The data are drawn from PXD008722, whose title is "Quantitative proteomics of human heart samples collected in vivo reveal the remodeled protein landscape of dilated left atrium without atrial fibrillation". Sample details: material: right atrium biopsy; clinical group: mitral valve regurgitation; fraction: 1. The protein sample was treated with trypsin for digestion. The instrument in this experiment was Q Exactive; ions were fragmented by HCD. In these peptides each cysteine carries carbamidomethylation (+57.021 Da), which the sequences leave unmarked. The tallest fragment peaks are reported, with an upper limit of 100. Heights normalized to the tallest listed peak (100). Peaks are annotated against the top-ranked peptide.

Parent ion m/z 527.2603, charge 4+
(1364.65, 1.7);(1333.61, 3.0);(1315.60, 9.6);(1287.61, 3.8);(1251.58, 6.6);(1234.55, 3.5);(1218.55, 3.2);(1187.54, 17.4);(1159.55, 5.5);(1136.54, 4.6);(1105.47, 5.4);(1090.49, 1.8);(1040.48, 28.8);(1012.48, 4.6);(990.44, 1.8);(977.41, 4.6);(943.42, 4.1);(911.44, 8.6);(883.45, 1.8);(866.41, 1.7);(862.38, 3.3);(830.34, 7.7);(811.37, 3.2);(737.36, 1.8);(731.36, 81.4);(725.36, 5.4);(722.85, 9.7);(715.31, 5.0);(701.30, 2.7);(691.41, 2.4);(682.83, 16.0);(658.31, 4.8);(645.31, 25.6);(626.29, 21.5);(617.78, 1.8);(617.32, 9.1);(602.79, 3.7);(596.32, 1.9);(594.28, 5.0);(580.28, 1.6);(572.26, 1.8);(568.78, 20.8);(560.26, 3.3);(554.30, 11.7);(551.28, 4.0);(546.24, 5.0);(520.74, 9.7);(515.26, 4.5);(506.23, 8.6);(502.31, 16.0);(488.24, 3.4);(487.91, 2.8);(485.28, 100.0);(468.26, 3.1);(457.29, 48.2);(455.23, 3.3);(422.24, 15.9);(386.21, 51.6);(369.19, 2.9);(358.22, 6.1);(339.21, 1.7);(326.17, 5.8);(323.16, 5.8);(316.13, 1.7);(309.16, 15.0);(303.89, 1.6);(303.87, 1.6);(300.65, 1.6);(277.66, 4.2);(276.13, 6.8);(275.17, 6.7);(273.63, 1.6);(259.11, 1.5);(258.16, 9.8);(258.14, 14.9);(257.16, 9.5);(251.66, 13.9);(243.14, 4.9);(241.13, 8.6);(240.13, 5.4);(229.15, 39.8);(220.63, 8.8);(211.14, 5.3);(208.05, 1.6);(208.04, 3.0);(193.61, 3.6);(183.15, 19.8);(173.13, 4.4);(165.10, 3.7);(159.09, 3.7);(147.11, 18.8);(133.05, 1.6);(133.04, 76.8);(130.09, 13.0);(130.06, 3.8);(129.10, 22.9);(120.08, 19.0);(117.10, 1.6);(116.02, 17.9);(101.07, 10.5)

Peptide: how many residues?
Its length is 16 residues.

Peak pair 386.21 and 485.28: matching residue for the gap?
The peaks are 99.07 apart, matching valine (V) with residue mass 99.07.

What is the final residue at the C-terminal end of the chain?
K, that is, lysine.

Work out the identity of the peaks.
Q immonium 101.07 | F immonium 120.08 | y1-H2O+ 129.10 | y1-NH3+ 130.09 | C(cam) immonium 133.04 | y1+ 147.11 | W immonium 159.09 | internal PL-CO 183.15 | b3++ 193.61 | internal PL 211.14 | b2-NH3+ 241.13 | b4++ 243.14 | y2-H2O+ 257.16 | y2-NH3+ 258.14 | b2+ 258.16 | y2+ 275.17 | internal FQ 276.13 | internal EW 316.13 | b5++ 323.16 | internal PLD 326.17 | a3+ 358.22 | y5++ 369.19 | b3+ 386.21 | y3+ 422.24 | a4+ 457.29 | b4-NH3+ 468.26 | b4+ 485.28 | y11+++ 487.91 | y11+++ isotope 488.24 | y4+ 551.28 | y8-NH3++ 560.26 | y8++ 568.78 | internal PLDNR 596.32 | a5+ 617.32 | y9-NH3++ 617.78 | y9++ 626.29 | b5+ 645.31 | y10++ 682.83 | y11-NH3++ 722.85 | internal PLDNRE 725.36 | y11++ 731.36 | y5+ 737.36 | y12++ 811.37 | y6+ 866.41 | y8+ 1136.54 | y9-NH3+ 1234.55 | y9+ 1251.58 | y10+ 1364.65

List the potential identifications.
TRQVCPLDNREWEFQK 0.99

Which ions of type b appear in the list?
b2, b3, b4 and b5.

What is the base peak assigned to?
Peak at m/z 485.28, assigned b4+: the first 4 residues (TRQV), charge 1+.

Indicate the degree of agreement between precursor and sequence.
Compared with the calculated m/z (527.2601), the error amounts to +0.4 ppm.